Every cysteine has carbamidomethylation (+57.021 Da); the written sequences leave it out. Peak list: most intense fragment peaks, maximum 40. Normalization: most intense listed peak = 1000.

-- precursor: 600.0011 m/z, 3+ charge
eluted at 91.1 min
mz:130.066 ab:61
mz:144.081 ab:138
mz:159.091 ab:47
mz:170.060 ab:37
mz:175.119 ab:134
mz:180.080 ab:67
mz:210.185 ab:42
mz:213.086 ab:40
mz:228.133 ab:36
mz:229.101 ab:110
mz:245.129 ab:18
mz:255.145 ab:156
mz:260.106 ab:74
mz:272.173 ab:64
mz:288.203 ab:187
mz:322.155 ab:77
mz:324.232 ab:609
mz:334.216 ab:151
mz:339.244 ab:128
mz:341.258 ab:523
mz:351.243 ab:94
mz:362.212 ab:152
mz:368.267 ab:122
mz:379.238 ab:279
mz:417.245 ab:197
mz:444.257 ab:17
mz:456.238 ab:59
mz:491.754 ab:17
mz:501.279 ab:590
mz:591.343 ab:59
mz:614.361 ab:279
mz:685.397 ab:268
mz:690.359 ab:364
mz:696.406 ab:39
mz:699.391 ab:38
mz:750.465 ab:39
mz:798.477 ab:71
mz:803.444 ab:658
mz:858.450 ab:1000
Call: MQLNLVETALALGATPR 0.99
Modified residues: none | Precursor mass error: -0.2 ppm | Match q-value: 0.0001 | Protein match: Protein ALUMINUM SENSITIVE 3 (ALS3, Q9ZUT3) | Species: Arabidopsis thaliana | Order not fixed by the main ion series: M1-Q2, L3-V6, E7-A9, A14-T15
Peak annotations: 175.119: y(1), 272.173: y(2), 444.257: y(4), 501.279: y(5), 614.361: y(6), 685.397: y(7), 798.477: y(8), 260.106: b(2), 699.391: b(6), 255.145: y(2)-NH3

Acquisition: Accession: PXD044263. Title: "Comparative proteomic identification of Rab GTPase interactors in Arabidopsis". The sample was taken from Arabidopsis thaliana. Sample conditions: strain: Col-0; material: roots; treatment: naphthyl acetic acid; dose: 5 µM; time: 3 days after treatment (17 days growth); medium: 0.3x Murashige and Skoog, 1% sucrose, liquid; extract: anti-GFP co-immunoprecipitation of crosslinked microsomes. The peptides come from proteins digested with trypsin. Spectra from Q Exactive.